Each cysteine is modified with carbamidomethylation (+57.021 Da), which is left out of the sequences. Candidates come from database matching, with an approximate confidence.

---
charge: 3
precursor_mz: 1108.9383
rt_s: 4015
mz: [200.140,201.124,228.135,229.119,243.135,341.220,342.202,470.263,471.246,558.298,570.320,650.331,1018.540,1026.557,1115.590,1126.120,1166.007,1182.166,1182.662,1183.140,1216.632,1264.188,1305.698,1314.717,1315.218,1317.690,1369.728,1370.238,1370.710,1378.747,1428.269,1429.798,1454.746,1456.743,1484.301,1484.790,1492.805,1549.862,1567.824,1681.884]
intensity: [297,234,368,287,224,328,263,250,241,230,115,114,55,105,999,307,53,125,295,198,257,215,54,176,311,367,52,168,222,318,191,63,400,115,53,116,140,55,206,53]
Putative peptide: NLLEVQTYISILQ(deam)QIIHTTPPASIVTSGMR
Match probability: 50%
Next best: NLLEVQTYISILQQ(deam)IIHTTPPASIVTSGMR, 40%
Localization is not certain.
Taxon: Homo sapiens
Labelled peaks for the first candidate: {"y6+": 650.33, "y10+": 1018.54, "y11+": 1115.59, "y11++": 558.30, "y12+": 1216.63, "y13+": 1317.69, "y14+": 1454.75, "y15+": 1567.82, "y21++": 1126.12, "y22++": 1182.66, "y23++": 1264.19, "y24++": 1314.72, "y25++": 1378.75, "y26++": 1428.27, "y27++": 1492.81, "b2+": 228.14, "b3+": 341.22, "b4+": 470.26, "y24-H2O++": 1305.70, "y25-H2O++": 1369.73, "y25-NH3++": 1370.24, "y27-NH3++": 1484.30, "b26-NH3++": 1429.80, "a2+": 200.14, "int(IS)": 201.12, "int(EV)": 229.12, "int(LE)": 243.14, "int(LEV)": 342.20, "y24++ isotope": 1315.22}

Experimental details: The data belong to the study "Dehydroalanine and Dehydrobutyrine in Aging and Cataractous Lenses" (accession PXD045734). The analysed material came from Homo sapiens. Recorded for this sample: material: lens fiber cells; extract: urea-insoluble fraction; lens region: outer nucleus. Digested with trypsin. Precursors were fragmented using HCD; instrument: Q Exactive.